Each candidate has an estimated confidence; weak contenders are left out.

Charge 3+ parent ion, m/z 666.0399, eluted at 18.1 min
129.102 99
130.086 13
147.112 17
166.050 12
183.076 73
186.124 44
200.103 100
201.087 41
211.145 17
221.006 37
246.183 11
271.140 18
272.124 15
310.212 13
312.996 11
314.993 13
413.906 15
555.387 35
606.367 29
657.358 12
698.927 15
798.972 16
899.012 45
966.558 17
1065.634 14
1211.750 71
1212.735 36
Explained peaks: {"y1": 147.112, "y2": 246.183, "y5": 555.387, "y11": 1211.750, "y11^2": 606.367, "y13^2": 698.927, "y15^2": 798.972, "y17^2": 899.012, "b2": 200.103, "b3": 271.140, "y1-H2O": 129.102, "y1-NH3": 130.086, "b2-NH3": 183.076, "internal GK": 186.124, "internal AE": 201.087, "internal PI": 211.145, "internal AEA": 272.124, "internal PIV": 310.212, "internal PSESKK": 657.358}
Sequences that fit:
* AQAEAEGKPSESKKPIVVK	90%
Modifications: none
Calculated mass: 1995.1001 Da
Mass error: -1.1 ppm
Explained intensity: 81%
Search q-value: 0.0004
Observed mass: 1995.098 Da

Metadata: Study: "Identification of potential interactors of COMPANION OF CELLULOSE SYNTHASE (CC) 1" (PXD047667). Taxon: Arabidopsis thaliana. The sample: material: seedlings; time: 10 days growth; medium: liquid half-strength Murashige and Skoog with 1% sucrose; extract: microsomal fraction, anti-GFP immunoprecipitation. The peptides result from digestion with trypsin. Data were collected with HCD fragmentation on Q Exactive HF.